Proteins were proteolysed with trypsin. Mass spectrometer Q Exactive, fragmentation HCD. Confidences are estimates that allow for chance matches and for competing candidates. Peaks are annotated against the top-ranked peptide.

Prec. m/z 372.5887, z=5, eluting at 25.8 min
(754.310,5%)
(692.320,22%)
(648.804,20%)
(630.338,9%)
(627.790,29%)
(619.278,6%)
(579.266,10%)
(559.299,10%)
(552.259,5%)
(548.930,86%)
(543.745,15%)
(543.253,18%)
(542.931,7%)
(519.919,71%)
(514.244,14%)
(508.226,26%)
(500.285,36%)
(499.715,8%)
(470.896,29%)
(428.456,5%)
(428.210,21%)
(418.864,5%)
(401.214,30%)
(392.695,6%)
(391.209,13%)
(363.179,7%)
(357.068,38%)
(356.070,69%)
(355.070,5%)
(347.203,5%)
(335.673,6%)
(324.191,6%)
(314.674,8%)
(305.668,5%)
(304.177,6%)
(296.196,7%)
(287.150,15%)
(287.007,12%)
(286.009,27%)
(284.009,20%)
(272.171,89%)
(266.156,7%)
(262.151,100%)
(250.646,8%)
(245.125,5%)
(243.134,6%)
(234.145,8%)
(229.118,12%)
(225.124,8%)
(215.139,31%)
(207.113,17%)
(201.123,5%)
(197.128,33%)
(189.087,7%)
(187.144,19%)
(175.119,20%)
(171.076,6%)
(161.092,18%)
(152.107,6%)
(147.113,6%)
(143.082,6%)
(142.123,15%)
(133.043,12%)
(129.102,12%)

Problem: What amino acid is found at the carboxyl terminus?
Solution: R, that is, arginine.

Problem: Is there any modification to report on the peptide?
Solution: Yes, it carries carbamidomethylation on C9.

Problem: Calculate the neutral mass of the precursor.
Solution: The calculation (m/z − 1.00728) × 5 returns 1857.907 Da.

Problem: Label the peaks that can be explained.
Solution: immonium C(cam) 133.04, internal-AA 143.08, internal-TS-CO 161.09, internal-TS-H2O 171.08, y1 175.12, a2 187.14, internal-TS 189.09, b2-H2O 197.13, b2 215.14, y2-NH3 245.13, y2 262.15, internal-FR 304.18, y5²⁺ 335.67, internal-SFR 391.21, y6²⁺ 392.70, y11³⁺ 418.86, y7²⁺ 428.21, y12³⁺ 470.90, y8-NH3²⁺ 499.72, y8²⁺ 508.23, y13³⁺ 519.92, y9²⁺ 543.75, y14³⁺ 548.93, y10²⁺ 579.27, y11-NH3²⁺ 619.28, y11²⁺ 627.79

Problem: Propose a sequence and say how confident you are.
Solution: LTSFRPAAC[+57.0215]ANHRDSR
Posterior probability: 99%

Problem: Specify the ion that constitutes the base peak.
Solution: m/z 262.151 is identified as y2, representing the last 2 residues (SR), charge 1+.

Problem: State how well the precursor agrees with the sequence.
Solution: Theoretical m/z = 372.5876, thus error = +2.9 ppm.

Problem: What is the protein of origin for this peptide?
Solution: Beta-crystallin A4 (CRYBA4, P53673), residues 91 to 106.